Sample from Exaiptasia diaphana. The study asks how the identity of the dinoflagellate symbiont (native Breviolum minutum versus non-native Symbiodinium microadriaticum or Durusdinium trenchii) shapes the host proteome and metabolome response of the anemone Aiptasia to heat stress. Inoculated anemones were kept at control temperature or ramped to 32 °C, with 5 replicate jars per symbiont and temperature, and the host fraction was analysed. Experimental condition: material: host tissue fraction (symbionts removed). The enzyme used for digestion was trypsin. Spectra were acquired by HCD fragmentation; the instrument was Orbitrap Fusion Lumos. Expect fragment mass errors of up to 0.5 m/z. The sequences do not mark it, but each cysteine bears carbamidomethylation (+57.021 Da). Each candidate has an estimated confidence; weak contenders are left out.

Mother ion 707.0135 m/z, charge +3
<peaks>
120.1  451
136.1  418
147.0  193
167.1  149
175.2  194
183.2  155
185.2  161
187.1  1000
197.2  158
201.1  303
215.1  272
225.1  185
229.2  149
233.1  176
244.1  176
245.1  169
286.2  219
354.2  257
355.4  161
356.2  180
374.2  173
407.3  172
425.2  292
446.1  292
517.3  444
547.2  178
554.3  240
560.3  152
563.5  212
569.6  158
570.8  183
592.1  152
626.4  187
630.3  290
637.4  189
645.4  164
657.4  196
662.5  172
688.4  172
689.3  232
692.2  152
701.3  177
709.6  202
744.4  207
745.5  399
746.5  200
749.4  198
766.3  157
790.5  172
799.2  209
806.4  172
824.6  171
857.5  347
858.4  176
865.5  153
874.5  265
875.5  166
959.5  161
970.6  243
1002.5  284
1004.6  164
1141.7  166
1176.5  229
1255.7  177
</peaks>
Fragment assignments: 147.0 = y1 +K | 407.3 = y3 +ME | 657.4 = y5 +HL | 744.4 = y6 +S | 857.5 = y7 +L | 970.6 = y8 +I | 570.8 = y10++ +GL | 1255.7 = y11 +D | 766.3 = y13++ +LY | 1002.5 = y17++ | 215.1 = b2 +DV | 688.4 = b12++ | 187.1 = a2 | 560.3 = a5 | 136.1 = immonium Y | 858.4 = y7 iso1
Possible sequences:
#1 DVEEDLYDGLILSHLMEK [0.99]
Modified residues: none
Formula: C93H147N21O33S
Theoretical neutral mass: 2118.0191 Da
Precursor mass error: -0.2 ppm
Explained intensity: 30%
Cleavages seen: 11 of 17
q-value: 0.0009
Protein's organism: Exaiptasia diaphana
Precursor neutral mass: 2118.019 Da